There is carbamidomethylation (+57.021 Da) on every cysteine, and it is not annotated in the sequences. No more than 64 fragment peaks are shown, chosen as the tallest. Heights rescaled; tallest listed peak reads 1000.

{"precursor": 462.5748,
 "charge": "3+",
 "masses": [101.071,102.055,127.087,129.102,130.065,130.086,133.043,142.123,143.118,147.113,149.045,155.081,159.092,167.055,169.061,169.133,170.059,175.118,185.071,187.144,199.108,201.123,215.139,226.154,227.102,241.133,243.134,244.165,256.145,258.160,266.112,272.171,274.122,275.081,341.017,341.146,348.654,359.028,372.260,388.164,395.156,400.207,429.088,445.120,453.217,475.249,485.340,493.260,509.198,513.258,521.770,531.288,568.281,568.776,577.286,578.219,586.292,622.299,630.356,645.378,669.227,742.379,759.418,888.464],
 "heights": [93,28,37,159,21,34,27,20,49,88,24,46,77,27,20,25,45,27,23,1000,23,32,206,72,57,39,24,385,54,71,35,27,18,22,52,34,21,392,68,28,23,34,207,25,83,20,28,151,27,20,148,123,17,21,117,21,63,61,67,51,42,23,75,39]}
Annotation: 102.06 E immonium | 127.09 internal GP-CO | 129.10 y1-H2O | 130.09 y1-NH3 | 133.04 C(cam) immonium | 147.11 y1 | 155.08 internal GP | 187.14 a2 | 199.11 internal PE-CO | 215.14 b2 | 226.15 y2-H2O | 227.10 internal PE | 243.13 internal LE | 244.17 y2 | 274.12 internal CL | 275.08 internal NC | 341.15 internal PEN | 372.26 y3 | 388.16 internal NCL | 485.34 y4 | 493.26 y8 2+ | 513.26 y9-NH3 2+ | 521.77 y9 2+ | 577.29 y10-H2O 2+ | 586.29 y10 2+ | 645.38 y5 | 759.42 y6 | 888.46 y7
Proposed peptides: {"TLEGPENCLKPK": "99%"}
Modifications: only the fixed ones | Chemical formula: C59H100N16O20S | Calculated monoisotopic mass: 1384.7021 Da | Error: +0.4 ppm | Bond coverage: 10 of 11 | Species: Homo sapiens | Observed mass: 1384.703 Da

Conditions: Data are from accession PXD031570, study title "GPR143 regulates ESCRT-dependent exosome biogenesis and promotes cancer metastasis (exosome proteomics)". The specimen is from Homo sapiens. Recorded for this sample: strain: MCF7; material: exosomes. The data come from Q Exactive.